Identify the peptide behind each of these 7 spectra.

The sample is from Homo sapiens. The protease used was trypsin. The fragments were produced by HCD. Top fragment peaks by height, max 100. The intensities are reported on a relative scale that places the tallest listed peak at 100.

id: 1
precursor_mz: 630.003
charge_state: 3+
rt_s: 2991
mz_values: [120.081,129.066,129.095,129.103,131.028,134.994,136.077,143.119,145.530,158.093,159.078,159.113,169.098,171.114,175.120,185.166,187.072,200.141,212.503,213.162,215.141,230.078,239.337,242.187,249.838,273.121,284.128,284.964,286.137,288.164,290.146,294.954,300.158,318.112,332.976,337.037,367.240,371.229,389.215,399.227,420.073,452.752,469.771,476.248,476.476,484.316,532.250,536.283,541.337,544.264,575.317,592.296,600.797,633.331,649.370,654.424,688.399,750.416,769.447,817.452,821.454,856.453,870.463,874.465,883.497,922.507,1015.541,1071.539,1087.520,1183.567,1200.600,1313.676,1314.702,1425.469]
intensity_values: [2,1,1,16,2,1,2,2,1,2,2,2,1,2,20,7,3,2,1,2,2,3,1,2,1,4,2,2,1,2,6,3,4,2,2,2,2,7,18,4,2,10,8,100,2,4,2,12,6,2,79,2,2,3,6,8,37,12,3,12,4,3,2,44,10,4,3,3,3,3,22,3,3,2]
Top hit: LKELGIN(+0.98)NMGELVSVDR, fairly confident, 90%
Cleavages seen: 15 of 16
Measured neutral mass: 1886.987 Da
Fragment annotation: y4+ (476.248), y5+ (575.317), y8+ (874.465), y6+ (688.399), b11+ (1200.600), y1+ (175.120), y3+ (389.215), b10++ (536.283), y7+ (817.452), b8+ (883.497), b6+ (654.424), LV-CO internal (185.166), b3+ (371.229), b5+ (541.337), y2+ (290.146), LGIN(+0.98) internal (399.227), y2-NH3+ (273.121), b4+ (484.316), ELG internal (300.158), b10+ (1071.539), N(+0.98)N internal (230.078), b11-NH3+ (1183.567), GE internal (187.072), y8-H2O+ (856.453), b7+ (769.447), b12+ (1313.676), LV internal (213.162), b11-NH3++ (592.296), MGE internal (318.112), LG-CO internal (143.119), b11++ (600.797), b2+ (242.187), y5++ (288.164), y1-NH3+ (158.093), GE-CO internal (159.078), LG internal (171.114)

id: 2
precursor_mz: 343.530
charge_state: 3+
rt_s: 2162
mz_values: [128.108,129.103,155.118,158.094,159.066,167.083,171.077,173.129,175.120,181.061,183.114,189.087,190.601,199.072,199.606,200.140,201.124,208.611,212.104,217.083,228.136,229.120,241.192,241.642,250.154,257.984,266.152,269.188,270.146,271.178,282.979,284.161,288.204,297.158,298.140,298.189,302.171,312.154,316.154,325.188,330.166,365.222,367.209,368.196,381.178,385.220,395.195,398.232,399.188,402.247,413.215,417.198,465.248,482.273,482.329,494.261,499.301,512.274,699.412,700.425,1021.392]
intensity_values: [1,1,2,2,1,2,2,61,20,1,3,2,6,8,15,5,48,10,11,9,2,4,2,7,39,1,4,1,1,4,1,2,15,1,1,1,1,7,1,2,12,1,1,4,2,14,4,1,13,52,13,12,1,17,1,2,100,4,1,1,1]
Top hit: TVESLPNLR, confident, 99%
Cleavages seen: 7 of 8
Measured neutral mass: 1027.568 Da
Fragment annotation: y4+ (499.301), a2+ (173.129), y3+ (402.247), b2+ (201.124), y4++ (250.154), y1+ (175.120), y4-NH3+ (482.273), y2+ (288.204), y3-NH3+ (385.220), b4-H2O+ (399.188), b4+ (417.198), b3+ (330.166), PN internal (212.104), ES internal (217.083), ES-H2O internal (199.072), y4-NH3++ (241.642), b3-H2O+ (312.154), NL-CO internal (200.140), VE internal (229.120), y2-NH3+ (271.178), b5-H2O+ (512.274), b2-H2O+ (183.114), LPN internal (325.188), y1-NH3+ (158.094), NL internal (228.136), ES-CO internal (189.087), VES-H2O internal (298.140), VES internal (316.154), y6+ (699.412), a3+ (302.171)

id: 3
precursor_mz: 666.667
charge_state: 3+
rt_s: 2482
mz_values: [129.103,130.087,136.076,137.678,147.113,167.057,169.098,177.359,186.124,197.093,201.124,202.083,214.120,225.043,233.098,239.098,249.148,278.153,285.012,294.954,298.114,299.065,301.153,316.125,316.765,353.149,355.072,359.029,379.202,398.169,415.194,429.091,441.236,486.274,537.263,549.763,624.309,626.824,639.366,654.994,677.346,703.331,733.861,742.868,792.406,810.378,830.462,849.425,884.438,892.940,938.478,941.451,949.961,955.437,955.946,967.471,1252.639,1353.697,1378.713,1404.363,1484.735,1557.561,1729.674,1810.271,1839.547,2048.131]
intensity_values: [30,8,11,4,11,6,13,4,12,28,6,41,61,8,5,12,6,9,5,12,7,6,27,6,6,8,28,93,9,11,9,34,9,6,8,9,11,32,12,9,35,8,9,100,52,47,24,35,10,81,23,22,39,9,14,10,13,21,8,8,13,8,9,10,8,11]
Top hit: VNSNVMTSNLKWSSATMK, confident, 99%
Cleavages seen: 13 of 17
Measured neutral mass: 1996.979 Da
Fragment annotation: y13++ (742.868), y16++ (892.940), b2+ (214.120), y14++ (792.406), y7+ (810.378), NS internal (202.083), y17++ (949.961), y12++ (677.346), y15++ (849.425), y11++ (626.824), y1-H2O+ (129.103), b2-NH3+ (197.093), b3+ (301.153), y8+ (938.478), y17-NH3++ (941.451), y12+ (1353.697), y11+ (1252.639), y13+ (1484.735), a2+ (186.124), y6+ (624.309), y1+ (147.113), b4-NH3+ (398.169), y16-NH3++ (884.438), b4+ (415.194), y13-H2O++ (733.861), y2+ (278.153), y3+ (379.202), y1-NH3+ (130.087), NSN-H2O internal (298.114), NSN internal (316.125), MT internal (233.098)

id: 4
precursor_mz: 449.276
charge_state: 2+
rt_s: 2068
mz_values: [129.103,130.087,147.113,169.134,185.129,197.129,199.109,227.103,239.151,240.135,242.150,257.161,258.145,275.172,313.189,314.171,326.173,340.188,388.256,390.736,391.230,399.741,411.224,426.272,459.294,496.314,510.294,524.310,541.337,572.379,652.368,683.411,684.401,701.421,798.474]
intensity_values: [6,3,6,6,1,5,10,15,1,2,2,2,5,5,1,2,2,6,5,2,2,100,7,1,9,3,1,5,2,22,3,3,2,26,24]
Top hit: VPQ(+0.98)LALQK, confident, 99%
Cleavages seen: 7 of 7
Measured neutral mass: 896.537 Da
Fragment annotation: y7++ (399.741), y6+ (701.421), y7+ (798.474), y5+ (572.379), PQ(+0.98) internal (227.103), PQ(+0.98)-CO internal (199.109), y4+ (459.294), PQ(+0.98)LA internal (411.224), y1-H2O+ (129.103), PQ(+0.98)L internal (340.188), y1+ (147.113), a2+ (169.134), b2+ (197.129), y3+ (388.256), PQ(+0.98)LAL internal (524.310), y2+ (275.172), y2-NH3+ (258.145), PQ(+0.98)LALQ internal (652.368), y1-NH3+ (130.087), y2-H2O+ (257.161), y7-NH3++ (391.230), LQ internal (242.150), Q(+0.98)LA internal (314.171), b3+ (326.173), y6-NH3+ (684.401), b5+ (510.294), LA internal (185.129), ALQ internal (313.189), LALQ internal (426.272)

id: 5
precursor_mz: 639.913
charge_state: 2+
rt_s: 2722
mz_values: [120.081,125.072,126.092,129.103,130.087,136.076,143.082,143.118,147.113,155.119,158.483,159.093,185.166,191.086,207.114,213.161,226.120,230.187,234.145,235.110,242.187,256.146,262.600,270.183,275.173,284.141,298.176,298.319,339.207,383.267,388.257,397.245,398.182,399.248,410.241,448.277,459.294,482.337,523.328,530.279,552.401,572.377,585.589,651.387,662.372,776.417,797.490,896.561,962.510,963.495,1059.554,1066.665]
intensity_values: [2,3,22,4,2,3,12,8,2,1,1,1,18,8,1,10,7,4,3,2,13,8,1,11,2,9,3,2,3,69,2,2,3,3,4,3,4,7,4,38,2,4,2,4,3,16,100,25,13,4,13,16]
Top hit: LVK(+42.01)VPQLALQK, confident, 98%
Cleavages seen: 8 of 10
Measured neutral mass: 1277.811 Da
Fragment annotation: y7+ (797.490), b3+ (383.267), y8+ (896.561), imm(K(ac)-NH3) (126.092), a2+ (185.166), y9+ (1066.665), VK(+42.01)-CO internal (242.187), VK(+42.01) internal (270.183), b2+ (213.161), imm(K(ac)) (143.118), PQ internal (226.120), b4+ (482.337), y4+ (459.294), PQLA internal (410.241), PQLALQ internal (651.387), y5+ (572.377), y1-H2O+ (129.103), PQLAL internal (523.328), y7++ (399.248), y1+ (147.113), y3+ (388.257), y2+ (275.173), y1-NH3+ (130.087)

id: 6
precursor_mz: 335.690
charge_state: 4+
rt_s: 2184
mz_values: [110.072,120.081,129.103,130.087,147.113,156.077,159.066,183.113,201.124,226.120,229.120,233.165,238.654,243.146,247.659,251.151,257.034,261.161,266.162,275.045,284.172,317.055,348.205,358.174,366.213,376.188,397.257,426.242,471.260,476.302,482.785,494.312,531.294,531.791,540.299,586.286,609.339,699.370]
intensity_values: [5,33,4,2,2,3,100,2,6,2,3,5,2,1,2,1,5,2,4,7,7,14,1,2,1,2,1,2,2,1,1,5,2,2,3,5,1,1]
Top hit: FLDLNKN(+0.98)PIHK, fairly confident, 95%
Cleavages seen: 8 of 10
Measured neutral mass: 1338.731 Da
Fragment annotation: imm(F) (120.081), y2+ (284.172), a2+ (233.165), y4+ (494.312), imm(H) (110.072), b5-NH3+ (586.286), y1-H2O+ (129.103), y2-H2O+ (266.162), y9++ (540.299), y4++ (247.659), y1+ (147.113), y1-NH3+ (130.087), b3+ (376.188), b4-H2O+ (471.260), y7++ (426.242), b3-H2O+ (358.174), b2+ (261.161), y9-NH3++ (531.791), y9-H2O++ (531.294), y3+ (397.257), y4-H2O+ (476.302), y5+ (609.339), b6++ (366.213), PIH internal (348.205), y8++ (482.785)

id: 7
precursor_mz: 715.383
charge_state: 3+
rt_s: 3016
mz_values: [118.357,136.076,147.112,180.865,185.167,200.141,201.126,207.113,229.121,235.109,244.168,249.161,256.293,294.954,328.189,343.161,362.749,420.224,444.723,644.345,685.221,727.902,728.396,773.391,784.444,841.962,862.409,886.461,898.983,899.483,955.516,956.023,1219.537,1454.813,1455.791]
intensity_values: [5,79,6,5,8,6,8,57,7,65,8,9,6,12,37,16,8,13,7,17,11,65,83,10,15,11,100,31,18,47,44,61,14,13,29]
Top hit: YALDNLPELTKLEATNNPK, confident, 99%
Cleavages seen: 9 of 18
Measured neutral mass: 2143.127 Da
Fragment annotation: imm(Y) (136.076), y13++ (727.902), b2+ (235.109), y17++ isotope (956.023), a2+ (207.113), y17++ (955.516), y8+ (886.461), y16++ (898.983), y6+ (644.345), LDN internal (343.161), y14++ (784.444), y13+ (1454.813), y7+ (773.391), LD-CO internal (201.126), y2+ (244.168), LD internal (229.121), y1+ (147.112)